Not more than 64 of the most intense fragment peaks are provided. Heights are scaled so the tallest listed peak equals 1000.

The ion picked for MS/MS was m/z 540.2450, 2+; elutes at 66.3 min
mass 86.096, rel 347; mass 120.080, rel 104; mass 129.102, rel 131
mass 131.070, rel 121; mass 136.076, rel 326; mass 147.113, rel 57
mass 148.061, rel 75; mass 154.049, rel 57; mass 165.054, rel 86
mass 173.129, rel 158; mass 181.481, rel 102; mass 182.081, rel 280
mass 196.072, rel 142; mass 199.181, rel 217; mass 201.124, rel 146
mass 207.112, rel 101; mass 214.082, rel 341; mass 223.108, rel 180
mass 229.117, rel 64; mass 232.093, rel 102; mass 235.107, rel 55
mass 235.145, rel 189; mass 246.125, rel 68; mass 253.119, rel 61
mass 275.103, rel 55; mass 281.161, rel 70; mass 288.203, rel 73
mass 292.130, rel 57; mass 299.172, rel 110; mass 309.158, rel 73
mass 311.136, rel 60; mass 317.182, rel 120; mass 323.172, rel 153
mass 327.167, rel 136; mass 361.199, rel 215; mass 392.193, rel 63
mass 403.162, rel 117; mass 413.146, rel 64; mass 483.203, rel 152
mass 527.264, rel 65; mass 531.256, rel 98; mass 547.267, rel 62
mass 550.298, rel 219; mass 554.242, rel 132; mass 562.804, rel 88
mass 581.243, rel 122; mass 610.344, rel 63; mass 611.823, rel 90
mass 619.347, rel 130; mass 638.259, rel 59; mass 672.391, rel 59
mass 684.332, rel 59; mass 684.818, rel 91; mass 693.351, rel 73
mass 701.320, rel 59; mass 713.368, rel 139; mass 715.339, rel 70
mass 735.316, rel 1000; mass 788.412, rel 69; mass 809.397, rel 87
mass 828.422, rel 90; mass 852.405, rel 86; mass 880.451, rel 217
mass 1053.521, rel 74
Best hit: GSSLPGPAC[Carbamidomethyl]AY, probability 0.99
Mods: carbamidomethylation on C9
Chemical formula: C46H70N12O16S
Monoisotopic mass: 1078.4753 Da
Precursor mass error: +0.1 ppm
Cleavages seen: 7 of 10
Protein match: Isoleucine--tRNA ligase, cytoplasmic (IARS1, P41252)
Taxon: Homo sapiens
Measured neutral mass: 1078.475 Da
Cleavage: one end was not made by the enzyme
Order not shown by the fragments: G1-S3, P7-A8
What each peak is:
  182.081 y1
  253.119 y2
  413.146 y3
  581.243 y5
  638.259 y6
  735.316 y7
  232.093 b3
  235.107 y2-H2O
  214.082 b3-H2O
  327.167 b4-H2O
  323.172 internal PGPA
  483.203 internal PGPAC[Carbamidomethyl]
  554.242 internal PGPAC[Carbamidomethyl]A
  86.096 L/I immonium
  136.076 Y immonium

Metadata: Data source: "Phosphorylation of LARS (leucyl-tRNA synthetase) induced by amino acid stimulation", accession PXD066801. The sample is from Homo sapiens. The sample: strain: HEK293T; material: cells; genotype: overexpression of FLAG-tagged LARS; extract: anti-FLAG affinity purification, in-gel digest of LARS band. For digestion, trypsin was used. Acquisition instrument: Orbitrap Eclipse.